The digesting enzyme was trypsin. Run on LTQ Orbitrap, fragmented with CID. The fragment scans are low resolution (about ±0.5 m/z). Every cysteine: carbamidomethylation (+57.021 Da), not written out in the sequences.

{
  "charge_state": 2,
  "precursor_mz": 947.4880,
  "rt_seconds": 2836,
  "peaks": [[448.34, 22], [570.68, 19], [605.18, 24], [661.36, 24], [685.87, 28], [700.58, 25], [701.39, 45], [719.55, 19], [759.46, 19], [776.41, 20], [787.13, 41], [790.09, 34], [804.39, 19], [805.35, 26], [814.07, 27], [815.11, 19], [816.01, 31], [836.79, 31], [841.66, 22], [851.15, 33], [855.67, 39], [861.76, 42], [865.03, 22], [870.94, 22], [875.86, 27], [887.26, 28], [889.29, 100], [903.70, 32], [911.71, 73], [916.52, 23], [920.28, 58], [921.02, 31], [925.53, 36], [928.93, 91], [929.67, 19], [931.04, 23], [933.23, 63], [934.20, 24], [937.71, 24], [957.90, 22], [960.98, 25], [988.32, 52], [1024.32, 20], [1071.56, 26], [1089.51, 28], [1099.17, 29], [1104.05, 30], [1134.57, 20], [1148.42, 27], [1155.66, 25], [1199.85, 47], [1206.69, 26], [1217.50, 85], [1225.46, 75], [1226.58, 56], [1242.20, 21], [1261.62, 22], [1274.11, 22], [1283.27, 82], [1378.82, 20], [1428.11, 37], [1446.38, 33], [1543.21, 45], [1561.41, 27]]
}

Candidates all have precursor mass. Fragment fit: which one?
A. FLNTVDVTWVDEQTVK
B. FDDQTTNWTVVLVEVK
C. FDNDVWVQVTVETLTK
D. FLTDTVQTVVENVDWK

Answer: D
b and y ions with a match: 1 for A, 1 for B, 2 for C and 10 for D.

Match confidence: near certain, 99%
Labelled peaks: {"889.29": "y7", "1217.50": "y10", "988.32": "y8", "790.09": "y6", "1089.51": "y9", "805.35": "b7"}